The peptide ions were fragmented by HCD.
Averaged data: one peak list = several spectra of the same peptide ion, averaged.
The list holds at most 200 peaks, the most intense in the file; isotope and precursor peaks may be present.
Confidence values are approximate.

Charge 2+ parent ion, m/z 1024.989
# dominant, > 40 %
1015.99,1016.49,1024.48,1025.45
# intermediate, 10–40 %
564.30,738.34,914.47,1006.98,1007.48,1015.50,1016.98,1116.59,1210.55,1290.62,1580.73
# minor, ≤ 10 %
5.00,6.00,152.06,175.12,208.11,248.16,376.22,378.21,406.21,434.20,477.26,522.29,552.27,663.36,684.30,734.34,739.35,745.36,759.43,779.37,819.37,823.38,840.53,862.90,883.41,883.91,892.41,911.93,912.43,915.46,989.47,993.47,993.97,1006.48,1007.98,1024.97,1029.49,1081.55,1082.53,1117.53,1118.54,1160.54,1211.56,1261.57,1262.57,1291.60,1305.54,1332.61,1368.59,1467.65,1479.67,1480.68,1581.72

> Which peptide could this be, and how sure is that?
1. QPGK[Carboxymethyl]TFATMDHNVSTQTK (confidence 99%)

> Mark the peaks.
- b2-18, 208.11
- y2, 248.16
- y3, 376.22
- y4, 477.26
- b5-18, 552.27
- y5, 564.30
- y6, 663.36
- b13-18^2+, 734.34
- y15^2+, 883.91
- b16-18^2+, 892.41
- y8, 914.47
- y8 isotope, 915.46
- prec-18^2+, 1015.99
- prec-18^2+ isotope, 1016.49
- prec-18^2+ 2nd isotope, 1016.98
- prec^2+, 1024.97
- y9, 1029.49
- y10, 1160.54
- y11, 1261.57
- y11 isotope, 1262.57
- y12, 1332.61
- b12-18, 1368.59
- b13-18, 1467.65
- y13, 1479.67
- y13 isotope, 1480.68
- y14, 1580.73
- y14 isotope, 1581.72

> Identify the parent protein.
3-isopropylmalate dehydratase large subunit (leuC, P0A6A6), residues 53 to 70.